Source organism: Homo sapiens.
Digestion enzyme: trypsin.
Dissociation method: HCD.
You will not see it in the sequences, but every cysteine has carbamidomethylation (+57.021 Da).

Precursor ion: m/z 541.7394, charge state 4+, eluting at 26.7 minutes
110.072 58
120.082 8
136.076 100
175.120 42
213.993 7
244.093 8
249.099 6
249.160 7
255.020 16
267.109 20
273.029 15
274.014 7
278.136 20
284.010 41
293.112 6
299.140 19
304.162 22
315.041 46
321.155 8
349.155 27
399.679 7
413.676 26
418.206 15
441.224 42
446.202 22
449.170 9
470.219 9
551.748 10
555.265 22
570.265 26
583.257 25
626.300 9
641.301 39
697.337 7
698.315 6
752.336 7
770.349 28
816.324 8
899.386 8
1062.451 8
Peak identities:
* 110.07 = Imm-H
* 136.08 = Imm-Y
* 175.12 = y1
* 244.09 = int NE
* 249.10 = int EH-H2O
* 267.11 = int EH
* 293.11 = int YE
* 304.16 = y2
* 321.16 = y5++
* 349.16 = b6++
* 413.68 = b7++
* 418.21 = a4
* 441.22 = y3
* 446.20 = b4
* 470.22 = b8++
* 551.75 = b9++
* 555.27 = a5
* 570.27 = y4
* 583.26 = b5
* 641.30 = y5
* 752.34 = y6-H2O
* 770.35 = y6
* 899.39 = y7
* 1062.45 = y8
Best candidate: RDSSHNELYYEEAEHER
Confidence: 0.99
Mods: none; Formula: C90H130N28O35; Theoretical neutral mass: 2162.9253 Da; Error: +1.5 ppm; Bonds covered: 13 of 16; Protein: Vang-like protein 1 (VANGL1, Q8TAA9); Location: 336-352; Taxon: Homo sapiens; Measured neutral mass: 2162.928 Da; Residues the ladder does not order: R1-S4